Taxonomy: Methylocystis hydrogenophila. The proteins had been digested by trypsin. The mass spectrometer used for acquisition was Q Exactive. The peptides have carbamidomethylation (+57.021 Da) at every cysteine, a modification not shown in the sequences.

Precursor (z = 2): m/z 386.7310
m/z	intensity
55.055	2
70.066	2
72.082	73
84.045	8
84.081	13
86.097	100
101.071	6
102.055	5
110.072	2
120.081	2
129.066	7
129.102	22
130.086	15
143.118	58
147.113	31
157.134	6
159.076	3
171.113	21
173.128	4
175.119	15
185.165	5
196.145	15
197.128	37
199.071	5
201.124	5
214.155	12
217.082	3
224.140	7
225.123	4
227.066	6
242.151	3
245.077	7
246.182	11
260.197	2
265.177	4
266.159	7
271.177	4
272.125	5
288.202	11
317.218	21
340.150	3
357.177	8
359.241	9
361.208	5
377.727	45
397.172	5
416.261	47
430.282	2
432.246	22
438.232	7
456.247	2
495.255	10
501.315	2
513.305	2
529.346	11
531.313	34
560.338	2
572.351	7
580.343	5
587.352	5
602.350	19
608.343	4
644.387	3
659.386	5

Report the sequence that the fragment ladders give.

Taking the precursor at m/z 386.7310 with its charge of 2+, we get a neutral mass of 771.447 Da.

y ions in order from the C-terminus, measured from water plus a proton (19.018):
y1 147.113: +128.095 = K
y2 260.197: +113.084 = L/I
y3 317.218: +57.021 = G
y4 432.246: +115.028 = D
y5 531.313: +99.067 = V
Whole peptide (MH+) minus the last y ion: 241.14 = possibly L/I + Q

b series, read from the N-terminus, starting from a proton (1.007):
b2 242.151: +241.144 = possibly L/I + Q
b4 456.247: +214.096 = possibly D + V
What is left from the last b ion to MH+ less water: 298.20 = residues left unassigned

What the steps support is [241.144 Da]VDGLK; they leave the rest open. I and L are not distinguished.

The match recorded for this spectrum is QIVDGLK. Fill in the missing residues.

QI weighs 241.143, for the gap of 241.144.
Calculated mass 771.449 Da; observed 771.447 Da.

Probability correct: 99%
What each peak is: [(72.082, "immonium V"), (84.045, "immonium Q-NH3"), (84.081, "immonium K-NH3"), (86.097, "immonium L/I"), (101.071, "a1"), (129.102, "y1-H2O"), (130.086, "y1-NH3"), (143.118, "internal-GL-CO"), (147.113, "y1"), (171.113, "internal-GL"), (214.155, "a2"), (224.140, "b2-H2O"), (225.123, "b2-NH3"), (242.151, "b2"), (260.197, "y2"), (266.159, "y5++"), (272.125, "internal-VDG"), (317.218, "y3"), (377.727, "prec-H2O++"), (432.246, "y4"), (438.232, "b4-H2O"), (456.247, "b4"), (495.255, "b5-H2O"), (513.305, "y5-H2O"), (531.313, "y5"), (608.343, "b6-H2O")]